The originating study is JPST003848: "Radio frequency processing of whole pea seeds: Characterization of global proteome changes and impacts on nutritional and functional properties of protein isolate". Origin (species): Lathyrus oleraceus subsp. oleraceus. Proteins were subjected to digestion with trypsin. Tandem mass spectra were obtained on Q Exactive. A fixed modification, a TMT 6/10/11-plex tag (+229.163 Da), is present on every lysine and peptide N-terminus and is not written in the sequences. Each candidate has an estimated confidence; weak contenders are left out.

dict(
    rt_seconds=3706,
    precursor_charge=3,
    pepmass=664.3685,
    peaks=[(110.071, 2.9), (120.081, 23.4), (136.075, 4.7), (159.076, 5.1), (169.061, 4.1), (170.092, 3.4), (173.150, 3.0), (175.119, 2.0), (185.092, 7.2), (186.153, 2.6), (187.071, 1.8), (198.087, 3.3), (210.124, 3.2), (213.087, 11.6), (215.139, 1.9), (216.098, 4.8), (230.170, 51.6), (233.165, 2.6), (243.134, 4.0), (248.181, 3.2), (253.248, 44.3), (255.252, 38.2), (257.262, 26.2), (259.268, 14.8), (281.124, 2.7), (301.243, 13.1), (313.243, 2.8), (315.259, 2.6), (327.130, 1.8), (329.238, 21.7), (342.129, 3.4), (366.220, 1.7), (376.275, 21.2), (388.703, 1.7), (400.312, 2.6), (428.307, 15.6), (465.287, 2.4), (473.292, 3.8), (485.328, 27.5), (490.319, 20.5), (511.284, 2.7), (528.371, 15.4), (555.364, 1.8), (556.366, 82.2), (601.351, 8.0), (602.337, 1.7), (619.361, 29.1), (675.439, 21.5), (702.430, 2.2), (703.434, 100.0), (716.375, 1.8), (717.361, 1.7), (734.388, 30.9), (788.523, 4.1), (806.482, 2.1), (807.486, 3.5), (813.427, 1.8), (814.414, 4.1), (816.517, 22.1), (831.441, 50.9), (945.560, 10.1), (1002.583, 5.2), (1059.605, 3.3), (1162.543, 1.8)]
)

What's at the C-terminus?
It is lysine (K).

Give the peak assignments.
y1+ +K at 376.275 | y2+ +N at 490.319 | y3+ +E at 619.361 | y4+ +D at 734.388 | y5+ +P at 831.441 | b1+ +V at 329.238 | b2+ +V at 428.307 | b3+ +G at 485.328 | b4+ +A at 556.366 | b5+ +F at 703.434 | b6+ +L at 816.517 | b7+ +E at 945.560 | b8+ +G at 1002.583 | b9+ +G at 1059.605 | y2-NH3+ at 473.292 | y3-H2O+ at 601.351 | y3-NH3+ at 602.337 | y4-H2O+ at 716.375 | y4-NH3+ at 717.361 | y5-H2O+ at 813.427 | y5-NH3+ at 814.414 | a1+ at 301.243 | a2+ at 400.312 | a4+ at 528.371 | a5+ at 675.439 | a6+ at 788.523 | int. GT at 159.076 | int. EG-H2O at 169.061 | int. PD-CO at 185.092 | int. EG at 187.071 | int. GGT-H2O at 198.087 | int. PD at 213.087 | int. LE-CO at 215.139 | int. GGT at 216.098 | int. LE at 243.134 | int. PDE at 342.129 | immonium F at 120.081 | cleaved tag at 230.170

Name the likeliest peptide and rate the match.
VVGAFLEGGTPDENK, high

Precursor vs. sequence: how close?
Theoretical m/z 664.3665; mass error +3.0 ppm.

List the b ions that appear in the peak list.
b1, b2, b3, b4, b5, b6, b7, b8 and b9.

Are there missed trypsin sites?
No site was missed.

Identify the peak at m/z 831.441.
The peak at m/z 831.441 is assigned to y5+, which represents the last 5 residues (PDENK), charge 1+.